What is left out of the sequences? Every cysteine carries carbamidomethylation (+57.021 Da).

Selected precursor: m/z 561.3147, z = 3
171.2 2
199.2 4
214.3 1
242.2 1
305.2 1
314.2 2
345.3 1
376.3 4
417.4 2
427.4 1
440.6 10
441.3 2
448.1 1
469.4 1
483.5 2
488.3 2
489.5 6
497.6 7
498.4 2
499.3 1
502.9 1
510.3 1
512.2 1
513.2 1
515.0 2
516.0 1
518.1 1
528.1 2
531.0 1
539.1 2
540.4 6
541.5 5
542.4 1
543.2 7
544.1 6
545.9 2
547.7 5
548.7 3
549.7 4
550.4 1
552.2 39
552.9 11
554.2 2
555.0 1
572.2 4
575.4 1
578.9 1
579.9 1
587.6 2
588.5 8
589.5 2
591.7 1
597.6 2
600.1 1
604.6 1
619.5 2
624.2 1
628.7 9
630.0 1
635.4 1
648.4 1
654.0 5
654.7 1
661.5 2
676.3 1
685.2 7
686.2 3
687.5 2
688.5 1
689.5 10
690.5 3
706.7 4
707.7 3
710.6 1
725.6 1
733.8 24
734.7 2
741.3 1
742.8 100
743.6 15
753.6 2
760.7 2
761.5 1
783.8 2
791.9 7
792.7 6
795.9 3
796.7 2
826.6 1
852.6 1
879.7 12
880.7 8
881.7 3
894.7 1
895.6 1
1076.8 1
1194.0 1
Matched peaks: 376.3 y4, 489.5 y5, 588.5 y6, 689.5 y7, 760.7 y8, 572.2 y11²⁺, 628.7 y12²⁺, 685.2 y13²⁺, 742.8 y14²⁺, 199.2 b2, 540.4 b5, 497.6 b9²⁺, 597.6 b11²⁺, 654.0 b12²⁺, 733.8 y14-H2O²⁺, 171.2 a2, 589.5 y6 M+1, 690.5 y7 M+1, 761.5 y8 M+1
Putative IDs:
  VVDLLNHMATVLAASK, 99%
Theoretical neutral mass: 1680.9233 Da
Error: -0.6 ppm
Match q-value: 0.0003

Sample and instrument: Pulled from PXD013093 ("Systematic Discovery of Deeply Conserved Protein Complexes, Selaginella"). Sample species: Selaginella moellendorffii. Conditions of this sample: run type: fraction series; material: green tissue; extract: native protein extract, size exclusion chromatography; fraction: SEC fraction 30. The digestion used trypsin. The measurements were made on Orbitrap Fusion Lumos. Fragment m/z values are accurate only to about 0.5.